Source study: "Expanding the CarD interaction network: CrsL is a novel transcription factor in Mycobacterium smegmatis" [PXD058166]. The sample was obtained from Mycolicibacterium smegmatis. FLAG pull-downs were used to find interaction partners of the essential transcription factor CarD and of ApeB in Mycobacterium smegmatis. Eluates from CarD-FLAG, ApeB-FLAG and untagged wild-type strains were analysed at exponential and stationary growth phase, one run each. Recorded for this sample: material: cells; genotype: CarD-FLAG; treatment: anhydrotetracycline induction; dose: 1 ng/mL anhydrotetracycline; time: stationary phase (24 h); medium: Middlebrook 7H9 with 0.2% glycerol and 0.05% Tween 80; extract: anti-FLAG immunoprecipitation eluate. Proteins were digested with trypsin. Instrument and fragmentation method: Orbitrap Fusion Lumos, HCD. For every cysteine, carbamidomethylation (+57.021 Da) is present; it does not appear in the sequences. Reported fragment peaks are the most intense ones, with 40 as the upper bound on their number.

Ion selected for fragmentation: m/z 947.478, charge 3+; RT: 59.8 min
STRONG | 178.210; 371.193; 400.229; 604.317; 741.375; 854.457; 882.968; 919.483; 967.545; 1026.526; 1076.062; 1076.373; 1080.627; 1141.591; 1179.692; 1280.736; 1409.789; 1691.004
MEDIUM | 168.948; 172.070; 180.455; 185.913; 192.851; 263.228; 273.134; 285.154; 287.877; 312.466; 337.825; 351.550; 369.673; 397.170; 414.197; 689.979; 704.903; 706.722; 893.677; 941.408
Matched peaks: [(854.457, "y7"), (882.968, "y17²⁺"), (741.375, "y6"), (1026.526, "y20²⁺"), (1080.627, "y9"), (967.545, "y8"), (604.317, "y5"), (400.229, "y3"), (1179.692, "y10"), (1280.736, "y11"), (1076.062, "y21²⁺"), (371.193, "y6²⁺"), (285.154, "b3"), (172.070, "b2"), (414.197, "b4"), (397.170, "b4-NH3"), (704.903, "y13²⁺")]
Rank 1: GNLEFEVSEAGPSDGATVILLHGFPQR (confidence 99%)
Bonds covered: 15 of 26 | Source protein: Hydrolase, alpha/beta fold family protein (MSMEG_3287, A0QXG0) | Protein positions: 7-33 | Measured neutral mass: 2839.412 Da